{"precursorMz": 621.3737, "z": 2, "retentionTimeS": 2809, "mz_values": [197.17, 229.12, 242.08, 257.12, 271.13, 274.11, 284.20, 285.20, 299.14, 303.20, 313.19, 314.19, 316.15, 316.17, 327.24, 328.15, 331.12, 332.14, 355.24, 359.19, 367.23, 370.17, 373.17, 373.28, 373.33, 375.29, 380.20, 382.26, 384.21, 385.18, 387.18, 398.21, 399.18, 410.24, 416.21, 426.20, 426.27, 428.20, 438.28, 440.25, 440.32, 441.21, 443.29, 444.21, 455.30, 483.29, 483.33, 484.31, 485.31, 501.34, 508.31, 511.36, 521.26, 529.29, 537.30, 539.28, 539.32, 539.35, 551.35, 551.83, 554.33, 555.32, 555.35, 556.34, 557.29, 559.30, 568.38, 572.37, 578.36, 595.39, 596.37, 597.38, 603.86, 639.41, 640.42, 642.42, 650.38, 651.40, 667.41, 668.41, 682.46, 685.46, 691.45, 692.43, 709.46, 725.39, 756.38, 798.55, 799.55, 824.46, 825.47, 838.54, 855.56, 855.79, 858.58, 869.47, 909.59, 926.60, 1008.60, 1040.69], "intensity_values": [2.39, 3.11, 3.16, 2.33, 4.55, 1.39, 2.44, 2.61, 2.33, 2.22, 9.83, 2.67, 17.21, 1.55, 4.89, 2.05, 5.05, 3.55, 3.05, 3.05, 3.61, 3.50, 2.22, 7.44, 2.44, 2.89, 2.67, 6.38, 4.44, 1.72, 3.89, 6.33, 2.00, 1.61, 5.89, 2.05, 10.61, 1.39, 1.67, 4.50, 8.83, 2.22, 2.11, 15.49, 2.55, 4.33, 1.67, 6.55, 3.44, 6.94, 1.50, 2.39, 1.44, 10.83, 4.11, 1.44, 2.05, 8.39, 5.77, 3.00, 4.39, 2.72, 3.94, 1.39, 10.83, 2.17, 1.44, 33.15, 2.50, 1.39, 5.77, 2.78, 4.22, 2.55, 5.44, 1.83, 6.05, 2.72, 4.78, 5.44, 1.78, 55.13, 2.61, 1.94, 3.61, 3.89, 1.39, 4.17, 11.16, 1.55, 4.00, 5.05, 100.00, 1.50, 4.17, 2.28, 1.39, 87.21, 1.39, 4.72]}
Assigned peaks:
y3 +LLK	373.28
y4 +Q	501.34
y5 +A	572.37
y6 +L	685.46
y7 +I	798.55
y8 +G	855.56
y9 +A	926.60
b3 +SDI	316.15
b4 +A	387.18
b5 +G	444.21
b6 +I	557.29
b9 +LAQ	869.47
y4-H2O	483.33
y4-NH3	484.31
y8-NH3	838.54
b5-H2O	426.20
b6-H2O	539.28
a4	359.19
a5	416.21
internal-DI	229.12
internal-GIL	284.20
internal-LAQ	313.19
internal-ILAQ	426.27
Candidate: SDIAGILAQLLK
Match probability: 99%
Elemental formula: C56H100N14O17
Monoisotopic mass: 1240.7391 Da
Precursor mass error: -5.0 ppm
Explained intensity: 60%
Bond coverage: 7 of 11
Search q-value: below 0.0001
Neutral mass: 1240.733 Da
Residues the ladder does not order: S1-I3, L10-K12

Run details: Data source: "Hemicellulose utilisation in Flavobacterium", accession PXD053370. The specimen is from Flavobacterium sp. F52. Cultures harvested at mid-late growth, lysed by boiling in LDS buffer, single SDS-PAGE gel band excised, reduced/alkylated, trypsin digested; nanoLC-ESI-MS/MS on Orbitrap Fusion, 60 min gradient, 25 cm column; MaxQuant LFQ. Sample conditions: strain: DSM2064 (UW101); material: whole cells; medium: minimal A medium with glucose. The sample was digested using trypsin. Spectrometer: Orbitrap Fusion.